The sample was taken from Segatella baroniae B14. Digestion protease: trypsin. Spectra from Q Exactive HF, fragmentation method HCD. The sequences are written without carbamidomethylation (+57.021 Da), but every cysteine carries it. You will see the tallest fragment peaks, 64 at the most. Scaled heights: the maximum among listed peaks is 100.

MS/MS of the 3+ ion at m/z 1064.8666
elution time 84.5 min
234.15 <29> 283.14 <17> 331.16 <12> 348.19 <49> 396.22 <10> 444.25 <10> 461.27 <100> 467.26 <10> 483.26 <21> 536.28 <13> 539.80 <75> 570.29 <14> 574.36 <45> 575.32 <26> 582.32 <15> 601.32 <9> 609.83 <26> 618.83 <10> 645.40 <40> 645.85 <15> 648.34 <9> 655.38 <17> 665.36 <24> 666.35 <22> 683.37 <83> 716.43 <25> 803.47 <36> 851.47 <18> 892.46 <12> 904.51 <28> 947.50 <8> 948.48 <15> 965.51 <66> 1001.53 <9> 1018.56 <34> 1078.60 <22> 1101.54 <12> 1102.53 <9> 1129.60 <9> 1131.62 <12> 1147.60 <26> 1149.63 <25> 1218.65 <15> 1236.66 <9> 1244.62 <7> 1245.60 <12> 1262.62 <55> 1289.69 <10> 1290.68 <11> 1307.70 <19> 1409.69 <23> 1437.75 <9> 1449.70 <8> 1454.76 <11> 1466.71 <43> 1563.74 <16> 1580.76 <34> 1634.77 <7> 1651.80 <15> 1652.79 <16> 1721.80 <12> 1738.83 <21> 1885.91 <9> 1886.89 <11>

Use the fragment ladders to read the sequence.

Neutral precursor mass: 3191.578 Da, from m/z 1064.8666 at charge 3+.

y series, C-terminal residue first, counted from water plus a proton (19.018):
y2 234.15: +215.13 = maybe K + S; order not shown
y3 348.19: +114.04 = N
y4 461.27: +113.08 = L/I
y5 574.36: +113.09 = L/I
y6 645.40: +71.04 = A
y7 716.43: +71.03 = A
y8 803.47: +87.04 = S
y9 904.51: +101.04 = T
y10 1018.56: +114.05 = N
y11 1147.60: +129.04 = E
y12 1262.62: +115.02 = D
y13 1409.69: +147.07 = F
y14 1466.71: +57.02 = G
y15 1580.76: +114.05 = N
y16 1651.80: +71.04 = A
y17 1738.83: +87.03 = S
Delta (MH+ - last y): 1453.76 = residues left unassigned

b ions: N-terminus first, starting mass one proton (1.007):
b ion 570.29: +569.28 = residues left unassigned
b ion 683.37: +113.08 = L/I
b ion 851.47: +168.10 = maybe A + P; order not shown
b ion 965.51: +114.04 = N
b ion 1078.60: +113.09 = L/I
b ion 1149.63: +71.03 = A
b ion 1236.66: +87.03 = S
b ion 1307.70: +71.04 = A
b ion 1454.76: +147.06 = F

Result: <569.28>L<168.10>NLASAFSANGFDENTSAALLN<215.13>, incomplete where a mass is shown. Any L could be I.

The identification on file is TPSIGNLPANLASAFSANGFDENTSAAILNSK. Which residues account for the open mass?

569.28 = TPSIGN (calculated 569.281)
168.10 = PA (calculated 168.090)
215.13 = SK (calculated 215.127)
Total: 3191.573 Da calculated, 3191.578 Da from the precursor.

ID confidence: confident, 98%
What each peak is: y4 461.27, b7 683.37, b10 965.51, y12 1262.62, y3 348.19, y5 574.36, y14 1466.71, y6 645.40, y8 803.47, y15 1580.76, y10 1018.56, y2 234.15, y9 904.51, y11 1147.60, y7 716.43, b12 1149.63, b7-H2O 665.36, y13 1409.69, b7-NH3 666.35, b11 1078.60, y17 1738.83, b14 1307.70, b9 851.47, internal PAN 283.14, a7 655.38, y16 M+1 1652.79, y15-NH3 1563.74, b13-H2O 1218.65, y16 1651.80, b10-NH3 948.48, internal PSIGNL 582.32, b6 570.29, y17-NH3 1721.80, b12-H2O 1131.62, y3-NH3 331.16, y12-NH3 1245.60, b14-NH3 1290.68, b15 1454.76, b14-H2O 1289.69, internal NLPA 396.22, y4-NH3 444.25, internal PANLA 467.26, b13 1236.66, y10-NH3 1001.53, b15-NH3 1437.75, b10-H2O 947.50, y16-NH3 1634.77, y12-H2O 1244.62